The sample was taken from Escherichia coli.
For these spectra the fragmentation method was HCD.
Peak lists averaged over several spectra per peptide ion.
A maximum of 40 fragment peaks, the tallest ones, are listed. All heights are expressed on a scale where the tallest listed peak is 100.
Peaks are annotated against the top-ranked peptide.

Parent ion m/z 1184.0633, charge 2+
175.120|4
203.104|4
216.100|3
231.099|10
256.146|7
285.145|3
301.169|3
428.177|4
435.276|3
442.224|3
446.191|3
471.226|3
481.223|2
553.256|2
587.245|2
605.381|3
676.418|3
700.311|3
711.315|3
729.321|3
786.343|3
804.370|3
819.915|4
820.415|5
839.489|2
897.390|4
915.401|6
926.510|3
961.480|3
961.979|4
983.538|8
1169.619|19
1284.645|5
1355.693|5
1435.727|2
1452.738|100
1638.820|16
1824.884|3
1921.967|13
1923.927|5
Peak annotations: y1 +R at 175.120, y3 +FI at 435.276, y5 +GL at 605.381, y6 +A at 676.418, y7 +Y at 839.489, y8 +S at 926.510, y9 +G at 983.538, y10 +W at 1169.619, y11 +D at 1284.645, y12 +A at 1355.693, y13 +P at 1452.738, y14 +W at 1638.820, y14(2+) at 819.915, y15 +W at 1824.884, y16 +P at 1921.967, y16(2+) at 961.480, b2 +TE at 231.099, b4 +SQ at 446.191, b6 +PW at 729.321, b7 +W at 915.401, b4-18 at 428.177, b6-18 at 711.315, b7-18 at 897.390, a2 at 203.104, int(SQ) at 216.100, y14(2+) M+1 at 820.415, y16(2+) M+1 at 961.979
Candidate: TESQPWWPADWGSYAGLFIR, 0.99
Modifications: none; Molecular formula: C113H151N27O30; Matched intensity: 85%; Bonds covered: 15 of 19; Protein match: Catalase-peroxidase (katG, P13029); Organism: Escherichia coli; Stretches of unproven order: T1-E2, S3-Q4, G16-L17, F18-I19